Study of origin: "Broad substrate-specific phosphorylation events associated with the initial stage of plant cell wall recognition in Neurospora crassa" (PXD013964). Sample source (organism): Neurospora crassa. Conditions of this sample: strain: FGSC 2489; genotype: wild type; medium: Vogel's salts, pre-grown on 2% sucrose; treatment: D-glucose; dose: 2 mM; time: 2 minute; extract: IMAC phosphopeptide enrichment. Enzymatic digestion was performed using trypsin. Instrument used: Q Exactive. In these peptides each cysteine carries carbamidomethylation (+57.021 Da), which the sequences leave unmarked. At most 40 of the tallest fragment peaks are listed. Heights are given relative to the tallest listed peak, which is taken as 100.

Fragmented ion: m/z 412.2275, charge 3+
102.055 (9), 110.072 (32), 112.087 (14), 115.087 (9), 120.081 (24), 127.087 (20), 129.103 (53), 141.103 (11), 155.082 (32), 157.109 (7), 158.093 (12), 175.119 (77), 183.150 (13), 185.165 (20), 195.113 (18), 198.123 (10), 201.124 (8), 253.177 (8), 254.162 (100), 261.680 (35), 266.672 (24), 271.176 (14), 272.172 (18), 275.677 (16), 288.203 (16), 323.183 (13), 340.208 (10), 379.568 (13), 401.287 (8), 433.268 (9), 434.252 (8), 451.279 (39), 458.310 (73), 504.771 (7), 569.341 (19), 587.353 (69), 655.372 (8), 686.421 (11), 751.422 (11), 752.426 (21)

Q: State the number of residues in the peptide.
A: 10 residues long.

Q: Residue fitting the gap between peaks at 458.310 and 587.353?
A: The match is glutamate (E): gap 129.043, residue mass 129.043.

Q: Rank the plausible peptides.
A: RPS[Phospho]KVEGLLR [99%]

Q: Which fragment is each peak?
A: b2 (254.162), y1 (175.119), y4 (458.310), y5 (587.353), b4-H3PO4 (451.279), y5-H2O (569.341), y2 (288.203), b5-H3PO4++ (275.677), y2-NH3 (271.176), R-NH3 immonium (112.087), parent-H3PO4+++ (379.568), b3-H3PO4 (323.183), y1-NH3 (158.093), y6 (686.421), E immonium (102.055), y3 (401.287), y1-H2O (157.109)

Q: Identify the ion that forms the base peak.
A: m/z 254.162 is identified as b2, representing the first 2 residues (RP), charge 1+.